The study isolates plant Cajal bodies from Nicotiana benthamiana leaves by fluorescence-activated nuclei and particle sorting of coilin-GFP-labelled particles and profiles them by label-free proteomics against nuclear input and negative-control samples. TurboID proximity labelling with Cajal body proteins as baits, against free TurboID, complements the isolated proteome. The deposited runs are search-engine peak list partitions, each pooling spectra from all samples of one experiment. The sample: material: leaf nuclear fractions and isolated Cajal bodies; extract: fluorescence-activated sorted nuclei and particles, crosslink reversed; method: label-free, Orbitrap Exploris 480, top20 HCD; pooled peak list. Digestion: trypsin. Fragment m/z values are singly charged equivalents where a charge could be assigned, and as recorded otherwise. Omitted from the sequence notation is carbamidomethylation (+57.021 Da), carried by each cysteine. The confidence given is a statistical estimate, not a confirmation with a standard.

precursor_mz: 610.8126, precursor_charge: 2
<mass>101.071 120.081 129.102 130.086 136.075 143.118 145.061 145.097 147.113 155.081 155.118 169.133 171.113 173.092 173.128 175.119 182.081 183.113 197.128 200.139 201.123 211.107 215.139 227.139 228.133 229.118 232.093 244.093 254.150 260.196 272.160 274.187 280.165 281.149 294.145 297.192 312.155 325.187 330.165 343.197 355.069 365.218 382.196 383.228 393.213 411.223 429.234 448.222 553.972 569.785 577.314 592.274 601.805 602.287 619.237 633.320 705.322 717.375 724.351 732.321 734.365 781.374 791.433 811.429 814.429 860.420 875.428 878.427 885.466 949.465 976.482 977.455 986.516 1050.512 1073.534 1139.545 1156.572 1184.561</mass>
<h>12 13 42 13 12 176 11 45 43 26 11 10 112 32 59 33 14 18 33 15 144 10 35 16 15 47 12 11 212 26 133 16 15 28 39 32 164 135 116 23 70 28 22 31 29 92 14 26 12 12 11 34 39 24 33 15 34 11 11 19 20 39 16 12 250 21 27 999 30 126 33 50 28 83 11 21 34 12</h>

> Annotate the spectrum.
147.11 [y1], 260.20 [y2], 577.31 [y5], 724.35 [y6], 781.37 [y7], 878.43 [y8], 949.47 [y9], 1050.51 [y10], 171.11 [b2], 272.16 [b3], 343.20 [b4], 129.10 [y1-H2O], 130.09 [y1-NH3], 717.38 [y7-CH4SO], 814.43 [y8-CH4SO], 860.42 [y8-H2O], 885.47 [y9-CH4SO], 986.52 [y10-CH4SO], 254.15 [b3-H2O], 325.19 [b4-H2O], 143.12 [a2], 601.81 [p-H2O²⁺], 145.10 [internal TA-CO], 155.08 [internal PG], 173.09 [internal TA], 197.13 [internal IT-H2O], 215.14 [internal IT], 383.23 [internal ITAP], 619.24 [internal PGM(+15.99)STE]

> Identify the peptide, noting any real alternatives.
GITAPGM(+15.99)STEIK
P(correct): 0.99

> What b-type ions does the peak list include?
b2, b3 and b4.

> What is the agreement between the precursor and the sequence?
The error is -1.0 ppm relative to the theoretical m/z of 610.8132.

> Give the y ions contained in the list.
y1, y2, y5, y6, y7, y8, y9 and y10.